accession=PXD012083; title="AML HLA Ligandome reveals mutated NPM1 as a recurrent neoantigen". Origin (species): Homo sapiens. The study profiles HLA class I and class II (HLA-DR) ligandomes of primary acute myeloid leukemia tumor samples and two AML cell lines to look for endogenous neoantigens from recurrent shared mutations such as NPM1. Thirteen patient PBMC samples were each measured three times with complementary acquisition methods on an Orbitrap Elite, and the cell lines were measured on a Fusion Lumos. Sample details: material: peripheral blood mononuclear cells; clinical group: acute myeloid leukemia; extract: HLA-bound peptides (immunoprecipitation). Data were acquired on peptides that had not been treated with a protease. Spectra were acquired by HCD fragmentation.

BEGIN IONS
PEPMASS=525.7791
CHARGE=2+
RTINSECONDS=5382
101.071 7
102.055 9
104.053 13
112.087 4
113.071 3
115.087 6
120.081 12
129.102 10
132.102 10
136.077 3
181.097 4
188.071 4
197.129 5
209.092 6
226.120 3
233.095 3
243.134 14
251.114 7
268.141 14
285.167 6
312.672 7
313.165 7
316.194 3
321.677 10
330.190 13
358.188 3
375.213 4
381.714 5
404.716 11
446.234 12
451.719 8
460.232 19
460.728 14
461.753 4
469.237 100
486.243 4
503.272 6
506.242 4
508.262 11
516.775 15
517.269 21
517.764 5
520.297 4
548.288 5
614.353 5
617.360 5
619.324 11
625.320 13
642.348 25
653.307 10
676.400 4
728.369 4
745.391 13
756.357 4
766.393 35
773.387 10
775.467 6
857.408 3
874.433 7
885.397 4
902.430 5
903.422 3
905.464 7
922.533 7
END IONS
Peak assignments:
- y1+ +L, 132.10
- y4+ +RME, 548.29
- y5+ +A, 619.32
- y6+ +F, 766.39
- y7++ +R, 461.75
- b2+ +QR, 285.17
- b4+ +FA, 503.27
- b5++ +R, 330.19
- b7++ +ME, 460.23
- y2-H2O+, 243.13
- y7-NH3+, 905.46
- b2-NH3+, 268.14
- b4-NH3+, 486.24
- b5-NH3+, 642.35
- b5-NH3++, 321.68
- b6-NH3+, 773.39
- b7-NH3+, 902.43
- b7-NH3++, 451.72
- a1+, 101.07
- parent-H2O++, 516.78
- parent-NH3++, 517.27
- internal RFA, 375.21
- E immonium, 102.06
- M immonium, 104.05
- R-NH3 immonium, 112.09
- F immonium, 120.08
Rank 1: QRFARMEL
Confidence: 99%
Not ruled out: none close
Modifications: none
Formula: C45H75N15O12S
Precursor mass error: -0.4 ppm
Explained intensity: 47%
Bond coverage: 6 of 7
From protein: Probable ATP-dependent RNA helicase DDX47 (DDX47, Q9H0S4)
Position in protein: 407-414
Species: Homo sapiens
Stretches of unproven order: M6-E7